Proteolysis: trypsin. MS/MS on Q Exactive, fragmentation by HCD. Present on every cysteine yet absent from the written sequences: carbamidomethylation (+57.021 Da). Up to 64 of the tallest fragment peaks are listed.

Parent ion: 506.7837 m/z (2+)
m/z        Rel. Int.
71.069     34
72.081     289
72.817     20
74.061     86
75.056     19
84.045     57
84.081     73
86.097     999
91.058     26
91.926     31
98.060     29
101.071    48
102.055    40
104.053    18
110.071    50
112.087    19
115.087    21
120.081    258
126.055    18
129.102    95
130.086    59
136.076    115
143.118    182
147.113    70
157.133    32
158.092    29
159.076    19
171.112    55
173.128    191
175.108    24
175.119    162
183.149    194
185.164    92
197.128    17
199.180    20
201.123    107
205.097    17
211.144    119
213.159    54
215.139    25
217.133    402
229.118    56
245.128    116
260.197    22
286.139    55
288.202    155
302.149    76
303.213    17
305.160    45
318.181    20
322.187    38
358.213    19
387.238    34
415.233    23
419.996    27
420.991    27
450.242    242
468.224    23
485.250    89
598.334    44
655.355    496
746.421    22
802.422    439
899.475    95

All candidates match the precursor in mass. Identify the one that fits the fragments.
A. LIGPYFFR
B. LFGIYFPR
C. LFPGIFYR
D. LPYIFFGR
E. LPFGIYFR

Answer: E, LPFGIYFR.

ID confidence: very strong
Peaks accounted for:
mz,ion
86.097,immonium L/I
112.087,immonium R-NH3
120.081,immonium F
136.076,immonium Y
143.118,int GI-CO
158.092,y1-NH3
171.112,int GI
175.119,y1
183.149,a2
205.097,int FG
211.144,b2
217.133,int PF-CO
245.128,int PF
302.149,int PFG
305.160,y2-NH3
318.181,int FGI
322.187,y2
358.213,b3
387.238,a4
415.233,b4
450.242,y7++
468.224,y3-NH3
485.250,y3
598.334,y4
655.355,y5
802.422,y6
899.475,y7